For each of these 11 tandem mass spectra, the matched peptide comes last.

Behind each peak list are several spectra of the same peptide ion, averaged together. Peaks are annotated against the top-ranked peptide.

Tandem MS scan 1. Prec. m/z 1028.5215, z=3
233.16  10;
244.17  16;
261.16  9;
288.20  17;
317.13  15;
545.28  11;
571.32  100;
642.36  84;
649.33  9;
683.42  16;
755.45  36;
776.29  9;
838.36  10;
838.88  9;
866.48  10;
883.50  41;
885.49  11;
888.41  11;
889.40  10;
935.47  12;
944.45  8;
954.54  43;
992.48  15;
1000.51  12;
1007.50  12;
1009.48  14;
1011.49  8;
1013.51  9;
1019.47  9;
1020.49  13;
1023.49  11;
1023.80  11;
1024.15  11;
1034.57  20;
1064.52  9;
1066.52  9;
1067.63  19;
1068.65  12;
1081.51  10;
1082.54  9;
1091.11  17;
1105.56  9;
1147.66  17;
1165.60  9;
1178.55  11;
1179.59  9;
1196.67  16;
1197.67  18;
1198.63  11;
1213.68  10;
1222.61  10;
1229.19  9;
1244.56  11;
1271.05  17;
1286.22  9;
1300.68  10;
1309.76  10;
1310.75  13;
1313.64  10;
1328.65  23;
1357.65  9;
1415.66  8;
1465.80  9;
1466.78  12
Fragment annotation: {"571.32": "y5", "642.36": "y6", "954.54": "y9", "883.50": "y8", "755.45": "y7", "1067.63": "y10", "1197.67": "y11 13C", "288.20": "y2", "1196.67": "y11", "317.13": "b3", "1310.75": "y12 13C", "1068.65": "y10 13C", "1309.76": "y12", "838.36": "b15²⁺", "889.40": "b8", "866.48": "y8-NH3", "776.29": "b7", "1415.66": "b13-NH3", "944.45": "b17²⁺"}
Match: NAMMEQALETGKQQDVLELAQLAPGELR - 90%
Protein's organism: Escherichia coli

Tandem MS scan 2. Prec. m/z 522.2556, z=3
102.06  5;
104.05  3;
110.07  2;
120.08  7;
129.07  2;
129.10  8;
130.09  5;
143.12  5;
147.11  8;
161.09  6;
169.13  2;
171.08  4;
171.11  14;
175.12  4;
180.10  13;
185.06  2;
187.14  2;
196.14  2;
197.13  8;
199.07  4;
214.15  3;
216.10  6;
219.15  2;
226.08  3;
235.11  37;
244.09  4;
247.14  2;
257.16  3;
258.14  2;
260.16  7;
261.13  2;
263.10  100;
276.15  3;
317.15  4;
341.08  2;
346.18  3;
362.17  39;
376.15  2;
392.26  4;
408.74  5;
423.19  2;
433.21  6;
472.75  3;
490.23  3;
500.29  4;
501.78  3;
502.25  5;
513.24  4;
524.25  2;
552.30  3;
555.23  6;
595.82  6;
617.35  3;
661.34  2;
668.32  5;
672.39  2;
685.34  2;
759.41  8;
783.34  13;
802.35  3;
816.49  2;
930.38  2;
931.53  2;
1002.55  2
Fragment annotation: {"147.11": "y1", "129.10": "y1-H2O", "216.10": "a2", "595.82": "y11²⁺", "130.09": "y1-NH3", "408.74": "y7²⁺", "102.06": "imm. E", "244.09": "b2", "552.30": "y10²⁺", "104.05": "imm. M", "617.35": "y5", "226.08": "b2-H2O", "501.78": "y9²⁺", "1002.55": "y9", "661.34": "y12²⁺", "187.14": "y3²⁺", "816.49": "y7"}
Match: NEMSTADAKEDLIK - 90%
Protein's organism: Escherichia coli

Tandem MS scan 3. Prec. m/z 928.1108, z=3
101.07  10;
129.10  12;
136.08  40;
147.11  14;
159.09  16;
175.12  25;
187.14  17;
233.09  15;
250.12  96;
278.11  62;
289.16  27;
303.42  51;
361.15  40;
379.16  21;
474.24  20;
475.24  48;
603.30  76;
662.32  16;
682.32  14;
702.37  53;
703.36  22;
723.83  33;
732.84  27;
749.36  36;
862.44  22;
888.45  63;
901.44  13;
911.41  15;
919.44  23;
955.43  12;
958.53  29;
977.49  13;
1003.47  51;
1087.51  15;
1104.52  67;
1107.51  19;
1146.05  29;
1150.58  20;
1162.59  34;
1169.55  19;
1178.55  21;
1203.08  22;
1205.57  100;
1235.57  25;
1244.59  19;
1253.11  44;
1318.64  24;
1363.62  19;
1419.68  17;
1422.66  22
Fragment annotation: {"1205.57": "y9", "250.12": "a2", "603.30": "y4", "1104.52": "y8", "888.45": "y6", "278.11": "b2", "702.37": "y5", "1003.47": "y7", "475.24": "y3", "1253.11": "y21²⁺", "136.08": "imm. Y", "361.15": "b3-H2O", "723.83": "b13-H2O²⁺", "1146.05": "y19²⁺", "289.16": "y2", "732.84": "b13²⁺", "1235.57": "b11", "175.12": "y1", "1318.64": "y10", "703.36": "y5 13C", "1178.55": "b10", "379.16": "b3", "474.24": "b4-H2O", "1363.62": "b12", "1107.51": "b9", "1244.59": "y21-NH3²⁺", "159.09": "imm. W", "1087.51": "y8-NH3", "682.32": "b12²⁺", "101.07": "imm. Q"}
Match: NYTITQRDDAGQTLTTDWVQWNR - 99%
Protein's organism: Escherichia coli

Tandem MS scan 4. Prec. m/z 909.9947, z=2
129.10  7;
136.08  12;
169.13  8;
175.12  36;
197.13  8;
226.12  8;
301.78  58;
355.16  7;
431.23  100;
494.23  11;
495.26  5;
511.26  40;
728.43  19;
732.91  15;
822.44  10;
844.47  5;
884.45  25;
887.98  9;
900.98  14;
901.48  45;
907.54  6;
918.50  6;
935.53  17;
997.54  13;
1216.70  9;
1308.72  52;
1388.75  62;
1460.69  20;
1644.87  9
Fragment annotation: {"431.23": "y3", "1388.75": "b14", "1308.72": "y12", "901.48": "p-NH3²⁺", "511.26": "b5", "175.12": "y1", "884.45": "y8", "935.53": "b9", "732.91": "y13²⁺", "900.98": "p-H2O²⁺", "997.54": "y9", "494.23": "b5-NH3", "822.44": "b8", "1216.70": "b12", "1644.87": "b16", "226.12": "b3", "355.16": "b4", "907.54": "a9", "918.50": "b9-NH3"}
Match: PGAERPTILPLAGDQQR - 99%
Protein's organism: Escherichia coli

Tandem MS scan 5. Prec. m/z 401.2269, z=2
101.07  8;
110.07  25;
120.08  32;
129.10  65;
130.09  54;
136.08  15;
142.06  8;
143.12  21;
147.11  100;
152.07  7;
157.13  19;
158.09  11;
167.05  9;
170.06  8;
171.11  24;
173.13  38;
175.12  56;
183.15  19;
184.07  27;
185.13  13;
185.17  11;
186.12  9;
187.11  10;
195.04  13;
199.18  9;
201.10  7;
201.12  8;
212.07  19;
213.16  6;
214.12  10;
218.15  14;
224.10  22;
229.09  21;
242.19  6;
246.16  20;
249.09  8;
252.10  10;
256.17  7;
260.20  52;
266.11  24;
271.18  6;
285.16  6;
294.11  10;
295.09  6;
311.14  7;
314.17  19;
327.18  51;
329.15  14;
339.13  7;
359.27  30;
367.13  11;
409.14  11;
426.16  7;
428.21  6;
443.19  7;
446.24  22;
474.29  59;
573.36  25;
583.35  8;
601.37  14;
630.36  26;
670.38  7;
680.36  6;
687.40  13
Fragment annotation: {"147.11": "y1", "129.10": "y1-H2O", "474.29": "y4", "130.09": "y1-NH3", "260.20": "y2", "359.27": "y3", "573.36": "y5", "229.09": "b2", "314.17": "internal-VDV", "212.07": "b2-NH3", "329.15": "internal-NVD", "687.40": "y6", "670.38": "y6-NH3", "311.14": "b3-NH3", "426.16": "b4-NH3", "443.19": "b4", "201.10": "a2", "242.19": "y2-H2O", "428.21": "internal-NVDV"}
Match: NNVDVIK - 99%
Protein's organism: Escherichia coli

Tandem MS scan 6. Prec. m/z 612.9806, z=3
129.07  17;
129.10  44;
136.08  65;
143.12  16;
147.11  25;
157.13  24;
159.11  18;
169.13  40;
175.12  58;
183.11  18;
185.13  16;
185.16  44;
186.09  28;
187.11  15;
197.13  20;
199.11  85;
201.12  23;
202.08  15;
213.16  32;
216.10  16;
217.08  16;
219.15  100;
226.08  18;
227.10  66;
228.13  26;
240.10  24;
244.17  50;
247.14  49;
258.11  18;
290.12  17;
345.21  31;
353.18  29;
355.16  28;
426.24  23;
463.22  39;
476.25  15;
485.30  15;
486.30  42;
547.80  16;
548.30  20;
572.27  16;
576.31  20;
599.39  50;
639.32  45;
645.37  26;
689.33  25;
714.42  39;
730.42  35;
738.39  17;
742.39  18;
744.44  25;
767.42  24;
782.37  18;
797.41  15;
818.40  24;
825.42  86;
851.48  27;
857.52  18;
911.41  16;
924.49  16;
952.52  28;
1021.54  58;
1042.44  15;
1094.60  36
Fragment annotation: {"199.11": "a2", "227.10": "b2", "175.12": "y1", "599.39": "y5", "486.30": "y4", "714.42": "y6", "1094.60": "y10", "355.16": "b3", "952.52": "y8", "851.48": "y7", "426.24": "y7²⁺", "548.30": "y10²⁺ 13C", "290.12": "internal-SMA", "547.80": "y10²⁺", "797.41": "y15-NH3²⁺"}
Match: PEQSMAVAATHDLPTLR - 99%
Protein's organism: Escherichia coli

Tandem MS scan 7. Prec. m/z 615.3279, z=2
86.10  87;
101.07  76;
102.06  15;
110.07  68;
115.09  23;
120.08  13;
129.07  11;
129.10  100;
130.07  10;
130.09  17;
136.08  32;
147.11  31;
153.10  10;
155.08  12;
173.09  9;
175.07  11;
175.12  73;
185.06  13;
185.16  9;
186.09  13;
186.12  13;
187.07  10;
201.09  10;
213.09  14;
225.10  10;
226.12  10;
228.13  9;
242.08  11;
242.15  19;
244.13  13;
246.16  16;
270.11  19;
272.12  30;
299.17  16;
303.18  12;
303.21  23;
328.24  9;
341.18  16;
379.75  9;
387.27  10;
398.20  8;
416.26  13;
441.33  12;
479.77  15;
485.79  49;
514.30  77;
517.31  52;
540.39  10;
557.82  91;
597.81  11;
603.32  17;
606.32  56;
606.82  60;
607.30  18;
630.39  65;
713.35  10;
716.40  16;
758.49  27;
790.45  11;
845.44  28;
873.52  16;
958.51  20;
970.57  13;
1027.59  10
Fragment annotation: {"557.82": "y10²⁺", "86.10": "imm. L/I", "514.30": "y9²⁺", "101.07": "imm. Q", "175.12": "y1", "630.39": "y5", "606.82": "p-NH3²⁺", "606.32": "p-H2O²⁺", "517.31": "y4", "485.79": "y8²⁺", "758.49": "y6", "270.11": "internal-GPD", "242.15": "internal-LQ", "341.18": "internal-PDK", "873.52": "y7", "213.09": "internal-PD", "970.57": "y8", "185.06": "b2-H2O", "416.26": "y3", "244.13": "internal-DK", "155.08": "internal-GP", "303.18": "y2", "242.08": "b3-H2O", "175.07": "a2", "713.35": "b7", "1027.59": "y9", "379.75": "y6²⁺", "398.20": "internal-GPDK"}
Match: N(+0.98)SGPDKLTLQR - 99%
Protein's organism: Escherichia coli

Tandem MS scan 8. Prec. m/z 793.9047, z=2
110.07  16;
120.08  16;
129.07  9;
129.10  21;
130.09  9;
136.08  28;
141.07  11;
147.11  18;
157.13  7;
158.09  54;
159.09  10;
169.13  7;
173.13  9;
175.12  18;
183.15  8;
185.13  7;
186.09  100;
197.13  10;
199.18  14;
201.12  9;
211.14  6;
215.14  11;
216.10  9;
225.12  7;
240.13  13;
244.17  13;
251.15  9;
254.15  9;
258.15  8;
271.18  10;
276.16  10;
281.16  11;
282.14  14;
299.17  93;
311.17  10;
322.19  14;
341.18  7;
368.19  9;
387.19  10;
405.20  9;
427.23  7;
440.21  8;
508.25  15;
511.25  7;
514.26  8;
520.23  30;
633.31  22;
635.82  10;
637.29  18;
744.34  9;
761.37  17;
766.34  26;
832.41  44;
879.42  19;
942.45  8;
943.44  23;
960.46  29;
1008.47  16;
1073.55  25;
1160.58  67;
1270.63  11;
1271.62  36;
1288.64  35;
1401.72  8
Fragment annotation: {"186.09": "b2", "299.17": "b3", "1160.58": "y10", "158.09": "a2", "832.41": "y7", "1271.62": "y11-NH3", "1288.64": "y11", "520.23": "y4", "960.46": "y8", "1073.55": "y9", "943.44": "y8-NH3", "633.31": "y5", "129.10": "y1-H2O", "147.11": "y1", "761.37": "y6", "282.14": "b3-NH3", "281.16": "b3-H2O", "1270.63": "y11-H2O", "276.16": "y2", "159.09": "a2 13C", "271.18": "a3", "387.19": "y3-H2O", "635.82": "y11-H2O²⁺", "405.20": "y3", "216.10": "internal-QS", "744.34": "y6-NH3", "173.13": "internal-SL-CO", "201.12": "internal-SL", "130.09": "y1-NH3", "258.15": "y2-H2O", "514.26": "b5", "942.45": "y8-H2O", "1401.72": "y12", "157.13": "internal-AI-CO", "427.23": "b4", "185.13": "internal-AI"}
Match: NAIQSLQAQIDEEK - 99%

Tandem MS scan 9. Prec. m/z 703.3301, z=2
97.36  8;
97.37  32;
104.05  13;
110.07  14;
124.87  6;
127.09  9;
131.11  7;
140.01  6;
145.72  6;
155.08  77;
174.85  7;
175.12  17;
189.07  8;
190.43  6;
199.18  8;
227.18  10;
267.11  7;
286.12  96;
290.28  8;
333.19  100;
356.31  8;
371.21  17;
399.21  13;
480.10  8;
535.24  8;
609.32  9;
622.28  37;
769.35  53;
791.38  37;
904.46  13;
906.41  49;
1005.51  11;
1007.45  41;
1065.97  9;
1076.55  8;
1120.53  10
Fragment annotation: {"333.19": "y3", "286.12": "b3", "155.08": "b2", "769.35": "y7", "906.41": "y8", "1007.45": "y9", "622.28": "y6", "175.12": "y1", "371.21": "a4", "110.07": "imm. H", "399.21": "b4", "104.05": "imm. M", "1120.53": "y10", "127.09": "a2", "189.07": "internal-GM", "535.24": "y5"}
Match: PGMLTHFSSN(+0.98)GTR - 99%
Protein's organism: Escherichia coli

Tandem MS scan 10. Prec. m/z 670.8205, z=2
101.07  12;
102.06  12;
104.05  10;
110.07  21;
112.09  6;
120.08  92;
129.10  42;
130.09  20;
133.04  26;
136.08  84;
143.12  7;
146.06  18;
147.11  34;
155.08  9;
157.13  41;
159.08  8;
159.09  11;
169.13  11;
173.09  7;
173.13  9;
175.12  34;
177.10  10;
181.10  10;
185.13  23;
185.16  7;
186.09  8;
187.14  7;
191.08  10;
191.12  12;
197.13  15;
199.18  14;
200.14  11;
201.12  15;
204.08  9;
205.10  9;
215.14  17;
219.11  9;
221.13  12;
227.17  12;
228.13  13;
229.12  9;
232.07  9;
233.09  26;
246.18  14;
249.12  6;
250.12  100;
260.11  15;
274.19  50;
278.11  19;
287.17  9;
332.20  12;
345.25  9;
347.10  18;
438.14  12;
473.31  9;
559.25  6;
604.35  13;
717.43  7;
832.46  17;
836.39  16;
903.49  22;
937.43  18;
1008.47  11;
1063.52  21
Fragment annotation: {"250.12": "a2", "136.08": "imm. Y", "129.10": "y1-H2O", "147.11": "y1", "133.04": "imm. C(cam)", "903.49": "y8", "1063.52": "y9", "130.09": "y1-NH3", "278.11": "b2", "347.10": "internal-C(+57.02)AD", "832.46": "y7", "246.18": "y2", "604.35": "y5", "101.07": "imm. Q", "438.14": "b3", "104.05": "imm. M", "473.31": "y4", "345.25": "y3", "717.43": "y6"}
Match: NYC(+57.02)ADIMQVVK - 99%
Protein's organism: Escherichia coli

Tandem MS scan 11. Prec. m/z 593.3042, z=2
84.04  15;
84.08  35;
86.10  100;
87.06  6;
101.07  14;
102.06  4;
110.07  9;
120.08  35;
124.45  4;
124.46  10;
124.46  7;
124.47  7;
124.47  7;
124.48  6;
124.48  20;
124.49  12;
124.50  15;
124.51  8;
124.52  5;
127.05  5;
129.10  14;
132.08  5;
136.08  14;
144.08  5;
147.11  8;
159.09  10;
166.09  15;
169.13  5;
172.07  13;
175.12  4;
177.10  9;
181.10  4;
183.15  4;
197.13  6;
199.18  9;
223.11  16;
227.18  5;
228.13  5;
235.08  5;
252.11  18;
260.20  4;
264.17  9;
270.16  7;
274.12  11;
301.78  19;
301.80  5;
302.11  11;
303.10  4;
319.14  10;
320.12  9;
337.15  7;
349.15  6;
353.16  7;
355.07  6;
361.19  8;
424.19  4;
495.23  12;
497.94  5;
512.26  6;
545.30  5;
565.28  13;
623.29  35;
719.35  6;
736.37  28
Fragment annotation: {"86.10": "imm. L/I", "120.08": "imm. F", "623.29": "b6", "736.37": "b7", "252.11": "b2", "223.11": "y2", "166.09": "y1", "84.04": "imm. Q-NH3", "101.07": "imm. Q", "172.07": "internal-NG", "495.23": "b5", "319.14": "y3-H2O", "199.18": "internal-LI-CO", "320.12": "y3-NH3", "110.07": "imm. H", "337.15": "y3", "353.16": "b3", "719.35": "b7-NH3", "87.06": "a1", "228.13": "internal-IN", "235.08": "b2-NH3", "227.18": "internal-LI", "144.08": "internal-NG-CO", "424.19": "b4"}
Match: NHTAAQLINGF - 99%
Protein's organism: Escherichia coli

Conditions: Taxon: Escherichia coli. Peptide fragmentation: HCD.